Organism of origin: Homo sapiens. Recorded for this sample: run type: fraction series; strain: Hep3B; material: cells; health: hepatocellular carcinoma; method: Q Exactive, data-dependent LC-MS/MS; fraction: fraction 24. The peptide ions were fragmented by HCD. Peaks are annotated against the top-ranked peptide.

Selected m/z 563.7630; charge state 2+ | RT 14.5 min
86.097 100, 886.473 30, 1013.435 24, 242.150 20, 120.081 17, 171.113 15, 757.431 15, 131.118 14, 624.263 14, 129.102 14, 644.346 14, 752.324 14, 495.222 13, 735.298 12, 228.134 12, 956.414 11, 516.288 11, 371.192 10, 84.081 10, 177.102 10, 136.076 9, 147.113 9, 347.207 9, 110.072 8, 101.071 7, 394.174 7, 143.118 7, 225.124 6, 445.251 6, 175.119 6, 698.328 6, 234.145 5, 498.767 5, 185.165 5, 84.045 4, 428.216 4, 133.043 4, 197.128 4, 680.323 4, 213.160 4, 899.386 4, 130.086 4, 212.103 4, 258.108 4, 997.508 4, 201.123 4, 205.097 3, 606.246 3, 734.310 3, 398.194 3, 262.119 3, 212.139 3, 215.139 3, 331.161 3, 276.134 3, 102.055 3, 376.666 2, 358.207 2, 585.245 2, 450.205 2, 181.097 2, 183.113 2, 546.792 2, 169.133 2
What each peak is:
y1 147.113
y2 234.145
y3 394.174
y4 495.222
y5 624.263
y6 752.324
y6++ 376.666
y7 899.386
y7++ 450.205
y8 956.414
y9 1013.435
b2 171.113
b3 228.134
y1-H2O 129.102
y1-NH3 130.086
y6-H2O 734.310
y6-NH3 735.298
a2 143.118
GF-CO internal 177.102
GF internal 205.097
QE internal 258.108
GGF internal 262.119
FQ internal 276.134
imm E-H2O 84.045
imm K-NH3 84.081
imm L/I 86.097
imm Q 101.071
imm E 102.055
imm F 120.081
imm C(cam) 133.043
Top hit: LGGFQETC(+57.02)SK [firm, 99%]
Mods: carbamidomethylation on C8; Precursor mass error: -0.9 ppm; Source protein: Guanine nucleotide-binding protein-like 3 (GNL3, Q9BVP2); Position in protein: 244-253; Species: Homo sapiens; Neutral mass: 1125.511 Da; Residues the ladder does not order: none